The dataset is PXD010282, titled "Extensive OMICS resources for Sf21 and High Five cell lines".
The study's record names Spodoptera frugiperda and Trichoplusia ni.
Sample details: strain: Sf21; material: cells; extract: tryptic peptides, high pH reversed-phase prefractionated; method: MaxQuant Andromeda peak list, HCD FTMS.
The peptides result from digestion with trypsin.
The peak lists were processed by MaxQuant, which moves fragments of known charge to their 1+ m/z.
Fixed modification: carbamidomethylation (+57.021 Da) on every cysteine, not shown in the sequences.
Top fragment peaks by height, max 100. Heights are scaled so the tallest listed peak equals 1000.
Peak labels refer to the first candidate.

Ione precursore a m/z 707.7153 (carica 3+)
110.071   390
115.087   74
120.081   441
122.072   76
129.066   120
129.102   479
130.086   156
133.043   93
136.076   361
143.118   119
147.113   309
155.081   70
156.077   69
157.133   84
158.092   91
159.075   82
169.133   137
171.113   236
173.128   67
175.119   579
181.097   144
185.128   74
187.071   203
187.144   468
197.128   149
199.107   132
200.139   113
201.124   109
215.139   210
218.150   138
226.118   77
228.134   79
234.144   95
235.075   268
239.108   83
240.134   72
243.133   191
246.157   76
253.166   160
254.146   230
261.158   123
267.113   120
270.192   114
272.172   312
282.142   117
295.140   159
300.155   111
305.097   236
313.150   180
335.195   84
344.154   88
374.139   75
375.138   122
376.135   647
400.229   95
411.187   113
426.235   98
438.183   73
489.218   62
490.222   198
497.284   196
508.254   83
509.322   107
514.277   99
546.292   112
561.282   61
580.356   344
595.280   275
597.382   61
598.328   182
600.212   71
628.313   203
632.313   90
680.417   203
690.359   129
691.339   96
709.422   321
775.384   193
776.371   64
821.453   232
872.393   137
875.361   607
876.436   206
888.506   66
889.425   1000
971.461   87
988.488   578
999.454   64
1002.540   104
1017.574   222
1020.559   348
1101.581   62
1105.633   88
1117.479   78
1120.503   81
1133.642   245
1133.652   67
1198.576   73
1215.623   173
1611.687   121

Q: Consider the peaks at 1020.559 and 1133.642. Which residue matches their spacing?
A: The residue mass of leucine or isoleucine (L/I) is 113.084, which matches the gap of 113.083.

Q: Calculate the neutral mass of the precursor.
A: It comes to 2120.124 Da, via (m/z − 1.00728) × 3.

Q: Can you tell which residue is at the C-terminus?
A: R, that is, arginine.

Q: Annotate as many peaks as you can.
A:
ion	m/z
Imm-F	120.081
y1-NH3	158.092
y1	175.119
int. PAA	240.134
b5-H2O^2	246.157
b2-NH3	253.166
b2	270.192
y2	272.172
int. PTN-H2O	295.140
int. PTN	313.150
y3	400.229
int. PTNL	426.235
b5	509.322
y4	514.277
b6	580.356
y5	628.313
y6	775.384
y7-NH3	872.393
b9-H2O	888.506
y7	889.425
y8-NH3	971.461
y8	988.488
b10-H2O	1002.540
b10	1020.559
y9	1101.581
a11	1105.633
b11	1133.642
y10	1215.623

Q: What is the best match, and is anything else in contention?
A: LRPAAAQPTNLVNFNNQPR (confidence 0.99)

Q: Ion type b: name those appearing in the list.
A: b2, b5, b6, b10 and b11.

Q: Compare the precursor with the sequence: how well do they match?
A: From the calculated m/z, 707.7152, an error of +0.1 ppm follows.